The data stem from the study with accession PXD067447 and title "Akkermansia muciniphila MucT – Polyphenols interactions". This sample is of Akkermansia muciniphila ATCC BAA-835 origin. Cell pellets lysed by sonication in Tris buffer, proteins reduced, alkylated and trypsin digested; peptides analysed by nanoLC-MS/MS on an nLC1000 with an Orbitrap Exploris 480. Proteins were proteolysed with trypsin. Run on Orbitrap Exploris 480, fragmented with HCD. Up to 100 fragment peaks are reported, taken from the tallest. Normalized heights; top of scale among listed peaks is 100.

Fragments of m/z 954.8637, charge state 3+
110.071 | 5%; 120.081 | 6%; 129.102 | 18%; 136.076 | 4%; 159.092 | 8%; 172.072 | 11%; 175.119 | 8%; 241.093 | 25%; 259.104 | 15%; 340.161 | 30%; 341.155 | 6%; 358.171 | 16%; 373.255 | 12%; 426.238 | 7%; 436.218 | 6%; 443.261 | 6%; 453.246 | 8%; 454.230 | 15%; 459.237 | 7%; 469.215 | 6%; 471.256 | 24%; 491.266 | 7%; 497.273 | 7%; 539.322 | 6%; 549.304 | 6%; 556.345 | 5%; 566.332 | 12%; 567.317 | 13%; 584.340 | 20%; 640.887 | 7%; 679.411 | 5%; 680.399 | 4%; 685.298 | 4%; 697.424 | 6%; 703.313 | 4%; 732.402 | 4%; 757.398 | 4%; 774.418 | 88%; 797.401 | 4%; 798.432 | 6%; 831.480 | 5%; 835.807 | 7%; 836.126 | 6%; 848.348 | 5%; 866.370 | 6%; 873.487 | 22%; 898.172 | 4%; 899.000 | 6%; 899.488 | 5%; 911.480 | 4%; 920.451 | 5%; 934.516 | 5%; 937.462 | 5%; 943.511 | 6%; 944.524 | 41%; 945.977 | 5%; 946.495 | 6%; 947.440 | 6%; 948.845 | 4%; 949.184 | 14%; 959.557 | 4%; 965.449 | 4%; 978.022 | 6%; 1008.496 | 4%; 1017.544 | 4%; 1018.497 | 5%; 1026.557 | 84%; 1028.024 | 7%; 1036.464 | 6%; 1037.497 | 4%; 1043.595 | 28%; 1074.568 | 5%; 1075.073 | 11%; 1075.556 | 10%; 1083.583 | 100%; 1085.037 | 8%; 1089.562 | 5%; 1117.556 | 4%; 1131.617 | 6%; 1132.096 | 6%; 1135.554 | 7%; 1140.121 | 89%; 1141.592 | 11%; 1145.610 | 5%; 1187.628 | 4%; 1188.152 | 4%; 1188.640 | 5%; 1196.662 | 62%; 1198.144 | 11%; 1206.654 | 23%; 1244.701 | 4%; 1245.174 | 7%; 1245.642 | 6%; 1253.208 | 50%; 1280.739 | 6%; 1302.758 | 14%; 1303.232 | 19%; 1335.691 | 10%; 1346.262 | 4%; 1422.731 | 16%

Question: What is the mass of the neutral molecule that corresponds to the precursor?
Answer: 2861.569 Da. Working: subtract the proton mass 1.00728 from the m/z, then multiply by 3.

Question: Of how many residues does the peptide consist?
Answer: The peptide is 27 residues long.

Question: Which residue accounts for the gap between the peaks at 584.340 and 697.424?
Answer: Subtraction gives 113.084, which matches the residue mass of leucine or isoleucine (L/I) (113.084).

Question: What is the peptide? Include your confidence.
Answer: NGSVLLINPSASASRDHALKVIMDVVR
Posterior probability: 0.99
Could also be: nothing close

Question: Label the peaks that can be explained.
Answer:
1083.583	y20^2+
1140.121	y21^2+
1026.557	y19^2+
1196.662	y22^2+
1253.208	y23^2+
340.161	b4-18
241.093	b3-18
471.256	b5
1206.654	b13-18
584.340	b6
358.171	b4
259.104	b3
454.230	b5-17
949.184	precursor-17^3+
1302.758	y24^2+
567.317	b6-17
373.255	y3
566.332	b6-18
1075.073	y20-17^2+
172.072	b2
175.119	y1
453.246	b5-18
640.887	y11^2+
978.022	y18^2+
1280.739	y11
899.000	y16^2+
443.261	a5
697.424	b7
1245.642	b24^2+
1131.617	y21-17^2+
943.511	b19-18^2+
679.411	b7-18
934.516	y17^2+
831.480	y7
1074.568	y20-18^2+
110.071	immonium H
556.345	a6
680.399	b7-17
959.557	y8
1188.152	b23^2+
1244.701	y23-17^2+
732.402	y6
1017.544	y19-18^2+
948.845	precursor-18^3+
1346.262	y25^2+

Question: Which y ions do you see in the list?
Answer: y1, y3, y6, y7, y8, y11, y16, y17, y18, y19, y20, y21, y22, y23, y24 and y25.